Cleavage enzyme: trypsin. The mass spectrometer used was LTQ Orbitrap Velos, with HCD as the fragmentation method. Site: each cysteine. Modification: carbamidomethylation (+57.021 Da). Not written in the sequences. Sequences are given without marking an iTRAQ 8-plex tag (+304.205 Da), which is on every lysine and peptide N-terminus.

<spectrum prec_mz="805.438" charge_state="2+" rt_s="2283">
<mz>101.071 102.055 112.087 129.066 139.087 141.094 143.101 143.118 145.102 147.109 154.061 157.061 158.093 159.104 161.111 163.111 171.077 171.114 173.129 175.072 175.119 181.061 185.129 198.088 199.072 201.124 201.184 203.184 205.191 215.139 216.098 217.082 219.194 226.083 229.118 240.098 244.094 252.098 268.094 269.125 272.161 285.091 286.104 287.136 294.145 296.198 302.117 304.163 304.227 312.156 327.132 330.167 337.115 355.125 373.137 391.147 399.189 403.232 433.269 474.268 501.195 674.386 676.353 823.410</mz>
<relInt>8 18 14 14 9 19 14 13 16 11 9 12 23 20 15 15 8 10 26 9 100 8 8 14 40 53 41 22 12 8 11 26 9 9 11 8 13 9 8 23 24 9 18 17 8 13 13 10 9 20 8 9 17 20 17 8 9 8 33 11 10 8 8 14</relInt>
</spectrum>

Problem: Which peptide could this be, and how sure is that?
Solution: {"QSSSEISLAVER": 0.99}

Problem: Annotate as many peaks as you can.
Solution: 175.119 [y(1)] | 433.269 [b(1)] | 272.161 [internal SLA] | 158.093 [y(1)-NH3] | 312.156 [internal SEI-H2O] | 102.055 [imm E] | 287.136 [y(2)-NH3] | 112.087 [imm R-NH3] | 823.410 [b(5)] | 474.268 [y(4)] | 304.163 [y(2)] | 330.167 [internal SEI] | 674.386 [y(6)] | 101.071 [imm Q] | 391.147 [internal SSSE] | 403.232 [y(3)] | 676.353 [b(4)-H2O]